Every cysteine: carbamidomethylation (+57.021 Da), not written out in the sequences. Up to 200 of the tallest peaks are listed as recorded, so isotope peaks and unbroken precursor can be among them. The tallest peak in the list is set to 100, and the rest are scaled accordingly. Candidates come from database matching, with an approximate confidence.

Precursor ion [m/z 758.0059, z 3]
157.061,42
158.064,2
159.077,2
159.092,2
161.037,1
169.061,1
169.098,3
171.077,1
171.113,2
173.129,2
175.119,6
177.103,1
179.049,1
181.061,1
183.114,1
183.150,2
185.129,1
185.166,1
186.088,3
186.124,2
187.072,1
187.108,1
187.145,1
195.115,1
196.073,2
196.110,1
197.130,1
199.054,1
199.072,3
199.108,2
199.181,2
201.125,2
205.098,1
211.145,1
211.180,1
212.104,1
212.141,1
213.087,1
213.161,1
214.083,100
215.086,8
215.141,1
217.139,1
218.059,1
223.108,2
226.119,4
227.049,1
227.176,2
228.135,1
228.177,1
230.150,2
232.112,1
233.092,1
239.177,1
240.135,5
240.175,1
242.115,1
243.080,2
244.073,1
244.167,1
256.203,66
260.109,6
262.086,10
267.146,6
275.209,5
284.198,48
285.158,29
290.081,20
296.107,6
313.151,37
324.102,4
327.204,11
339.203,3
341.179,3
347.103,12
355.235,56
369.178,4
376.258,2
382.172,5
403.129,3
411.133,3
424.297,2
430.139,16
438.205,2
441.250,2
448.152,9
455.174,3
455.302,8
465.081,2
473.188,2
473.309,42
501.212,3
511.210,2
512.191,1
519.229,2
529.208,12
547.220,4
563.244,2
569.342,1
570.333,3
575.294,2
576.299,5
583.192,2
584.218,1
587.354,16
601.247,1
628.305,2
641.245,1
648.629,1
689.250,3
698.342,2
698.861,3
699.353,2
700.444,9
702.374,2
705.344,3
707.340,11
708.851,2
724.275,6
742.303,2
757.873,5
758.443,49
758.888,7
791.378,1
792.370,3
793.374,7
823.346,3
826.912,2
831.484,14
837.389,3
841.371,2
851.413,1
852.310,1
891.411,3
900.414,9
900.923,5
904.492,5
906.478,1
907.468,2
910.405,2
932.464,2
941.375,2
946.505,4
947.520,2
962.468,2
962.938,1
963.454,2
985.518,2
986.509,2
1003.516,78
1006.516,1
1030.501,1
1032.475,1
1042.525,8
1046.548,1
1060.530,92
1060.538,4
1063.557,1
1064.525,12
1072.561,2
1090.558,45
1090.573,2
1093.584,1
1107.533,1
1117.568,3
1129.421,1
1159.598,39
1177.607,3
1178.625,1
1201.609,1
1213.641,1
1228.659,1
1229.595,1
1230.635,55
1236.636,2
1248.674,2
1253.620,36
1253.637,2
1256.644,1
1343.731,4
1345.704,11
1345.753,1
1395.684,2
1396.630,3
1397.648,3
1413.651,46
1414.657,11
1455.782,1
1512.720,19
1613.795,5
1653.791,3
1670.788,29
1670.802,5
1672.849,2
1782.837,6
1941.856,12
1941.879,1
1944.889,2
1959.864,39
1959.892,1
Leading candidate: [Formyl]-AGGVCEGTVCYSGDMLNPTKK (prob. 90%)
Mods: formylation on the N-terminus
Explained intensity: 51%
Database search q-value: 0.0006
Taxon: Sordaria macrospora
Observed mass: 2270.996 Da
Ions assigned: 157.061 (b2+) | 158.064 (b2+ M+1) | 159.077 (internal-GT) | 169.061 (internal-EG-H2O) | 171.113 (internal-PT-CO) | 173.129 (internal-TV-CO) | 183.114 (internal-TV-H2O) | 186.088 (a3+) | 187.072 (internal-EG) | 196.073 (b3-H2O+) | 199.108 (internal-PT) | 201.125 (internal-TV) | 212.104 (internal-NP) | 212.141 (internal-TK-H2O) | 214.083 (b3+) | 215.086 (b3+ M+1) | 228.135 (internal-LN) | 230.150 (internal-TK) | 232.112 (internal-VC-CO) | 260.109 (internal-VC) | 262.086 (internal-CE-CO) | 275.209 (y2+) | 285.158 (a4+) | 290.081 (internal-CE) | 296.107 (internal-CY-CO) | 313.151 (b4+) | 324.102 (internal-CY) | 327.204 (internal-PTK) | 347.103 (internal-CEG) | 376.258 (y3+) | 411.133 (internal-CYS) | 441.250 (internal-NPTK) | 448.152 (internal-CEGT) | 455.174 (b5-H2O+) | 455.302 (y4-H2O+) | 473.188 (b5+) | 473.309 (y4+) | 569.342 (y5-H2O+) | 570.333 (y5-NH3+) | 584.218 (b6-H2O+) | 587.354 (y5+) | 641.245 (b7-H2O+) | 700.444 (y6+) | 831.484 (y7+) | 891.411 (y16-H2O++) | 900.414 (y16++) | 900.923 (y16++ M+1) | 946.505 (y8+) | 985.518 (y9-H2O+) | 986.509 (y9-NH3+) | 1003.516 (y9+) | 1072.561 (y10-H2O+) | 1090.558 (y10+) | 1253.620 (y11+) | 1396.630 (y12-NH3+) | 1413.651 (y12+) | 1414.657 (y12+ M+1) | 1512.720 (y13+) | 1670.788 (y15+) | 1941.856 (y17-H2O+) | 1959.864 (y17+)

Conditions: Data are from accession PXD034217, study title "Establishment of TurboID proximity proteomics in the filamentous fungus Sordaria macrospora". This sample is of Sordaria macrospora origin. Recorded for this sample: material: mycelium; medium: Sordaria Westergaard's medium with 50 nM biotin and 40 mg/L arginine; time: 4 days growth; treatment: biotin boost 10 µM, 30 min; extract: biotin affinity purification (Strep-Tactin). Digest: trypsin. The spectra were recorded on Q Exactive HF. Fragment peaks have been charge-reduced to 1+ wherever their charge could be determined.